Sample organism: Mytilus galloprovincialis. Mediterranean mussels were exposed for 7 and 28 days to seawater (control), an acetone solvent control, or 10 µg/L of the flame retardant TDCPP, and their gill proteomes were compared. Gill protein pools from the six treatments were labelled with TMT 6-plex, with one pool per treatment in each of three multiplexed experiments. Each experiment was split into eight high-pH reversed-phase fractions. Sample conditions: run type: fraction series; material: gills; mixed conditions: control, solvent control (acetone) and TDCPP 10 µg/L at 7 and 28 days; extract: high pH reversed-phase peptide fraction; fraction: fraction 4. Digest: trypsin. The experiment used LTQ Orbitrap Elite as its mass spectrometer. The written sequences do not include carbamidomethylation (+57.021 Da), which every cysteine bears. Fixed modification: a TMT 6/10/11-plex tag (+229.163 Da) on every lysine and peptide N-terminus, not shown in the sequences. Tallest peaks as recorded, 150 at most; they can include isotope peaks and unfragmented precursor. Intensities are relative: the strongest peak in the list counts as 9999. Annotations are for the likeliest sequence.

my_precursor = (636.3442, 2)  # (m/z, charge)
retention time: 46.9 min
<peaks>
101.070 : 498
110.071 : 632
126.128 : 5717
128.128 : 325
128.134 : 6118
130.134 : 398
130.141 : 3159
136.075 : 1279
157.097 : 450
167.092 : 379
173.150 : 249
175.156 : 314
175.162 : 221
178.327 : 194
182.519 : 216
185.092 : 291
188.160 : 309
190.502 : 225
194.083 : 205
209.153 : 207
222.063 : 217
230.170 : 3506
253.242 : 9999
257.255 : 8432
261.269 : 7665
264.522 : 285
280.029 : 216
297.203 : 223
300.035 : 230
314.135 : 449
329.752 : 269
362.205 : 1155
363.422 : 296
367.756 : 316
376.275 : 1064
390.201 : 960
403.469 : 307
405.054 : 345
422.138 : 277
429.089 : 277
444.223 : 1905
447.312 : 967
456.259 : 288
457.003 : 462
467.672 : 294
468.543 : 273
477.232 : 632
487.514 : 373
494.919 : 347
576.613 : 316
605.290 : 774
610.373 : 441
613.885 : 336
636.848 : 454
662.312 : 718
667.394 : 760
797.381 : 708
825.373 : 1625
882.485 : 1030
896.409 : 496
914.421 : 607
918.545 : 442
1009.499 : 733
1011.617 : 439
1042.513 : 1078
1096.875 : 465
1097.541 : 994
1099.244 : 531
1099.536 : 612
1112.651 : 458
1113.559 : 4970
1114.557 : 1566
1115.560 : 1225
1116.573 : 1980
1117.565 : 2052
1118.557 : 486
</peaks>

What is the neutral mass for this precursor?
1270.674 Da, i.e. (m/z − 1.00728) × 2.

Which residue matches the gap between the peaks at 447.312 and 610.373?
A gap of 163.061 fits tyrosine (Y), residue mass 163.063.

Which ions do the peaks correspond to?
376.275 y1 +K, 447.312 y2 +A, 610.373 y3 +Y, 667.394 y4 +G, 882.485 y6 +SQ, 390.201 b1 +C, 477.232 b2 +S, 605.290 b3 +Q, 662.312 b4 +G, 825.373 b5 +Y, 896.409 b6 +A, 362.205 a1, 797.381 a5, 101.070 imm(Q), 136.075 imm(Y), 230.170 intact tag, 126.128 tag reporter, 128.128 tag reporter, 128.134 tag reporter, 130.134 tag reporter, 130.141 tag reporter

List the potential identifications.
1) CSQGYAK (99%)

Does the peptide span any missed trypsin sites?
None.

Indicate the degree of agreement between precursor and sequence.
The m/z should be 636.3446 in theory, so the error is -0.6 ppm.

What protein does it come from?
Protocadherin Fat 4 (MGAL_10B034326, A0A8B6E396), residues 75 to 81; the same sequence is also encoded elsewhere (other genes: 1).